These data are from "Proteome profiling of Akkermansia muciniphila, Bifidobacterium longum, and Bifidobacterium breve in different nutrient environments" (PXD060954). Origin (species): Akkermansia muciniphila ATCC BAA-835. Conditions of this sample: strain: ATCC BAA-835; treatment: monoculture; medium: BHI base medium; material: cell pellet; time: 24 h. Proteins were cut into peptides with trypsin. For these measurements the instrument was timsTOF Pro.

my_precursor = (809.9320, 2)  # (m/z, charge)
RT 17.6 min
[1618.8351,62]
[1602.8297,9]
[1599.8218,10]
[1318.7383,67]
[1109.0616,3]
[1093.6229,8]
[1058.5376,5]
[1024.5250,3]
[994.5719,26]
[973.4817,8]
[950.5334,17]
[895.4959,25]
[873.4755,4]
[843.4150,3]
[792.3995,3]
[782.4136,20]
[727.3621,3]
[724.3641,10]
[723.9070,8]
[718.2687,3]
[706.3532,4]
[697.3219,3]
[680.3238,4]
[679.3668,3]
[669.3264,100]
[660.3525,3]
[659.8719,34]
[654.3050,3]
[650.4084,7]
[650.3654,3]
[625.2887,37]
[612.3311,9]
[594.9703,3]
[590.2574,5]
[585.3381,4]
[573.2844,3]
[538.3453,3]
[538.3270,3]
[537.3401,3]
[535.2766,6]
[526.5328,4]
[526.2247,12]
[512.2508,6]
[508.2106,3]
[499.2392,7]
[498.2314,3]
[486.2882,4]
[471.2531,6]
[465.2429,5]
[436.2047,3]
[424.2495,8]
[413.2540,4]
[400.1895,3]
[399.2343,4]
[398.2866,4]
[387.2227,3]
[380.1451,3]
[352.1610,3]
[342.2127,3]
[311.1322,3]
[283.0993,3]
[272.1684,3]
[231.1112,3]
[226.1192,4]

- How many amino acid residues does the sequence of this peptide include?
  It contains 16 residues.

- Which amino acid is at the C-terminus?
  Arginine, R.

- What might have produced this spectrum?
  GDQPGAVVLLPADNPR (99%)

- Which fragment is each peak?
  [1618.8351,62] n/a
[1602.8297,9] n/a
[1599.8218,10] n/a
[1318.7383,67] y13
[1109.0616,3] n/a
[1093.6229,8] y10
[1058.5376,5] n/a
[1024.5250,3] n/a
[994.5719,26] y9
[973.4817,8] n/a
[950.5334,17] b10
[895.4959,25] y8
[873.4755,4] n/a
[843.4150,3] n/a
[792.3995,3] n/a
[782.4136,20] y7
[727.3621,3] n/a
[724.3641,10] b8
[723.9070,8] y14^2+
[718.2687,3] n/a
[706.3532,4] b8-H2O
[697.3219,3] n/a
[680.3238,4] n/a
[679.3668,3] n/a
[669.3264,100] y6
[660.3525,3] n/a
[659.8719,34] y13^2+
[654.3050,3] n/a
[650.4084,7] n/a
[650.3654,3] n/a
[625.2887,37] b7
[612.3311,9] n/a
[594.9703,3] n/a
[590.2574,5] n/a
[585.3381,4] n/a
[573.2844,3] n/a
[538.3453,3] n/a
[538.3270,3] y10-H2O^2+
[537.3401,3] int. PGAVVL
[535.2766,6] n/a
[526.5328,4] n/a
[526.2247,12] b6
[512.2508,6] n/a
[508.2106,3] b6-H2O
[499.2392,7] n/a
[498.2314,3] a6
[486.2882,4] n/a
[471.2531,6] n/a
[465.2429,5] n/a
[436.2047,3] n/a
[424.2495,8] n/a
[413.2540,4] n/a
[400.1895,3] n/a
[399.2343,4] n/a
[398.2866,4] n/a
[387.2227,3] n/a
[380.1451,3] n/a
[352.1610,3] n/a
[342.2127,3] n/a
[311.1322,3] n/a
[283.0993,3] b3-H2O
[272.1684,3] y2
[231.1112,3] n/a
[226.1192,4] int. QP